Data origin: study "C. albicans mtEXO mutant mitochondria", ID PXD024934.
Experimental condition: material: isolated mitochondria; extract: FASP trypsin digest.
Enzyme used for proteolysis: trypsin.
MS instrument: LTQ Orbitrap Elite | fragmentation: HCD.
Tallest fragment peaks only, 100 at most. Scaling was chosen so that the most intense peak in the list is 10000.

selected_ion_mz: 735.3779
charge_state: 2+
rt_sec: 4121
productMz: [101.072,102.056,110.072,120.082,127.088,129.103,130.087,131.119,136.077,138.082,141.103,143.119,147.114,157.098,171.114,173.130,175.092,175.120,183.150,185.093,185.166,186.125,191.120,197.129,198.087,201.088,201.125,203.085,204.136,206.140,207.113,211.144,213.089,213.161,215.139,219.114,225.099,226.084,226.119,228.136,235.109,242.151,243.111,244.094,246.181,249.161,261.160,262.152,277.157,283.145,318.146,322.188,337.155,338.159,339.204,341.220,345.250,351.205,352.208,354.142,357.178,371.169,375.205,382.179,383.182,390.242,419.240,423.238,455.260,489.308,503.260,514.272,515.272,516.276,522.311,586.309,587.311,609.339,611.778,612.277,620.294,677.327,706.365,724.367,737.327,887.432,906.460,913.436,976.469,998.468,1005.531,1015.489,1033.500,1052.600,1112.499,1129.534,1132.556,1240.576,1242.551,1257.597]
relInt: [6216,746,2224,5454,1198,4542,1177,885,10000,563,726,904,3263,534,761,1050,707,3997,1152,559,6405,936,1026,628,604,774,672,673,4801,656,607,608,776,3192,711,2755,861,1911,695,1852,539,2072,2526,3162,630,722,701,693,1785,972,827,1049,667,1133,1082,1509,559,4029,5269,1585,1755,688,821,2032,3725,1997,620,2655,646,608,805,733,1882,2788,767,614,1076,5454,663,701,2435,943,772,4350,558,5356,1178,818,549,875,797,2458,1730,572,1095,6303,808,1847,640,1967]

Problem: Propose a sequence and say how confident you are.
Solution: VLQNQYDSVTFR
P(correct): 0.99
Not ruled out: none

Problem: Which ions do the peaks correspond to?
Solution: imm Q at 101.072, imm F at 120.082, imm Y at 136.077, y(1) at 175.120, a(2) at 185.166, b(2) at 213.161, y(2) at 322.188, b(3) at 341.220, int QNQ at 371.169, y(3) at 423.238, b(4) at 455.260, y(4) at 522.311, y(5) at 609.339, y(10)-H2O²⁺ at 620.294, y(11)-NH3²⁺ at 677.327, y(6) at 724.367, y(7) at 887.432, y(8)-NH3 at 998.468, y(8) at 1015.489, y(9)-NH3 at 1112.499, y(9) at 1129.534, y(10)-NH3 at 1240.576, y(10) at 1257.597

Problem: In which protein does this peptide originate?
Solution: Mitochondrial 15S rRNA processing factor CCM1 (PPR7, A0A1D8PIL7), residues 81 to 92.

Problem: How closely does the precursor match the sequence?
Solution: Calculated m/z: 735.3728; error: +6.9 ppm.

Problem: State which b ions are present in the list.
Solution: b2, b3 and b4.

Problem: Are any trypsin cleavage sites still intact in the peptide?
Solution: Missed sites: 0.